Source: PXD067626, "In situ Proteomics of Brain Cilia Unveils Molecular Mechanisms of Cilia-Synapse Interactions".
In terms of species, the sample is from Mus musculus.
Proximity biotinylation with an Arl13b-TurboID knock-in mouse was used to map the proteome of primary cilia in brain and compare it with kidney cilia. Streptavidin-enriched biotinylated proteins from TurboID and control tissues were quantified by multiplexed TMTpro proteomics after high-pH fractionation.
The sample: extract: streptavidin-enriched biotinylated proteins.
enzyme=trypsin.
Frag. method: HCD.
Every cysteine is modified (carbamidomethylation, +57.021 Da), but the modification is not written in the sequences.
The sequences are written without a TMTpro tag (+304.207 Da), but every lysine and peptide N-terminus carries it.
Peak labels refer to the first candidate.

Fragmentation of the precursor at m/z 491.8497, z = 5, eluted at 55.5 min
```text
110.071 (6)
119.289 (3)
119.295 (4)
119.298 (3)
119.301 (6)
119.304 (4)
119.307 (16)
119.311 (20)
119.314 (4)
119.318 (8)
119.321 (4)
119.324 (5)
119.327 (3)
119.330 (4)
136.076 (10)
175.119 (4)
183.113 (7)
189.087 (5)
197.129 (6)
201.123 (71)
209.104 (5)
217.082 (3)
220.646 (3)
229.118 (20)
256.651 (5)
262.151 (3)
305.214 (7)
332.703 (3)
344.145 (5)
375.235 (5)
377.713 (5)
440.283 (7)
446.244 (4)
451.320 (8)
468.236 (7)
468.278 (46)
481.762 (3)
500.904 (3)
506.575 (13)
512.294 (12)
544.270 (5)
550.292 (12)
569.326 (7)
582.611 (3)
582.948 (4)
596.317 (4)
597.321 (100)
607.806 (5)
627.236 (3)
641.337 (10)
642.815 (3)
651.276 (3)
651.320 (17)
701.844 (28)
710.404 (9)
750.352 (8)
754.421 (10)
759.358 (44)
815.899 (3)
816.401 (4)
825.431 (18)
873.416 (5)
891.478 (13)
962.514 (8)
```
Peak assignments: imm. H at 110.071, imm. Y at 136.076, y(1) at 175.119, int(IS-18) at 183.113, int(TS) at 189.087, int(IS) at 201.123, int(HA) at 209.104, int(DT) at 217.082, int(ID) at 229.118, y(4)^2+ at 256.651, y(2) at 262.151, cleaved tag at 305.214, int(DLD) at 344.145, y(3) at 375.235, y(6)^2+ at 377.713, a(1) at 440.283, y(7)^2+ at 446.244, y(12)^3+ at 468.236, b(1) at 468.278, y(8)^2+ at 481.762, y(13)^3+ at 506.575, y(4) at 512.294, y(14)^3+ at 544.270, y(9)^2+ at 550.292, a(2) at 569.326, y(15)^3+ at 582.611, y(15)^3+ M+1 at 582.948, b(2) at 597.321, y(10)^2+ at 607.806, y(5) at 641.337, y(11)^2+ at 651.320, y(12)^2+ at 701.844, b(3) at 710.404, y(13)-18^2+ at 750.352, y(6) at 754.421, y(13)^2+ at 759.358, y(14)^2+ at 815.899, y(14)^2+ M+1 at 816.401, b(4) at 825.431, y(15)^2+ at 873.416, y(7) at 891.478, y(8) at 962.514
Candidates:
  YEIDLDTSDHAHLEHISR	confident
Modified residues: only the fixed ones | Chemical formula: C100[13C]7H164N28[15N]2O36 | Precursor error: +0.9 ppm | Bonds covered: 17 of 17 | Precursor neutral mass: 2454.212 Da | Order taken from the database: none